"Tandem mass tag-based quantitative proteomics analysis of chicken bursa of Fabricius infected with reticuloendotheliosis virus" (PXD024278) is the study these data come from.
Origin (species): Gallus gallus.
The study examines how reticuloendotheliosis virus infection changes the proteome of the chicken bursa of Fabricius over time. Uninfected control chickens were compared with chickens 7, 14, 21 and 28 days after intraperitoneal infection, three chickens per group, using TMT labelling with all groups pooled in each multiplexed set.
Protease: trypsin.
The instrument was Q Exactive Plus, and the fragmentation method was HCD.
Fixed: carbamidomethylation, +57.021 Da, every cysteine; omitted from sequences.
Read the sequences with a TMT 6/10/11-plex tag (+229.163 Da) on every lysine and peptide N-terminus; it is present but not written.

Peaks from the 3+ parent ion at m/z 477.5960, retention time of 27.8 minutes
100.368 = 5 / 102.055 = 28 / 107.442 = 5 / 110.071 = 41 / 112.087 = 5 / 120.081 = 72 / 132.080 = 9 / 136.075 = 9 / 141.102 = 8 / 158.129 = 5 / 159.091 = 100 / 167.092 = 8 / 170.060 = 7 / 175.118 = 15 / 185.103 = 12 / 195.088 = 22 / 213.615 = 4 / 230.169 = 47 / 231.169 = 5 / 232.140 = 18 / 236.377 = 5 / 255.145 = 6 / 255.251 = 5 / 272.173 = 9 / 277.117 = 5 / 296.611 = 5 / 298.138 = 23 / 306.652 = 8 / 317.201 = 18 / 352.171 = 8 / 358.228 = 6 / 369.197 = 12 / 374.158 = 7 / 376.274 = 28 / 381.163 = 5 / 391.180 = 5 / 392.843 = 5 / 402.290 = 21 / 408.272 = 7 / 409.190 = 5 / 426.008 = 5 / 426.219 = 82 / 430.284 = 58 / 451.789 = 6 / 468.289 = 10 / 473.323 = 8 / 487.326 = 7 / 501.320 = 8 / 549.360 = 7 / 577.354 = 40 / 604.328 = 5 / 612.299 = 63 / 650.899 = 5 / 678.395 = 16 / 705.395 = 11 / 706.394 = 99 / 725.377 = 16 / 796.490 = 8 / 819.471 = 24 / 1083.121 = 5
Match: SIFELWGHGR (very strong)
Precursor mass error: -0.5 ppm | Cleavages seen: 9 of 9 | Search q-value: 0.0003 | Residues the ladder does not order: none
Peak annotations: 175.118 -> y1, 232.140 -> y2, 369.197 -> y3, 185.103 -> y3(2+), 426.219 -> y4, 213.615 -> y4(2+), 612.299 -> y5, 306.652 -> y5(2+), 725.377 -> y6, 317.201 -> b1, 430.284 -> b2, 577.354 -> b3, 706.394 -> b4, 819.471 -> b5, 352.171 -> y3-17, 409.190 -> y4-17, 298.138 -> y5-17(2+), 402.290 -> a2, 549.360 -> a3, 678.395 -> a4, 167.092 -> internal-GH-28, 195.088 -> internal-GH, 277.117 -> internal-FE, 381.163 -> internal-WGH, 102.055 -> immonium E, 110.071 -> immonium H, 112.087 -> immonium R-17, 120.081 -> immonium F, 159.091 -> immonium W, 230.169 -> intact tag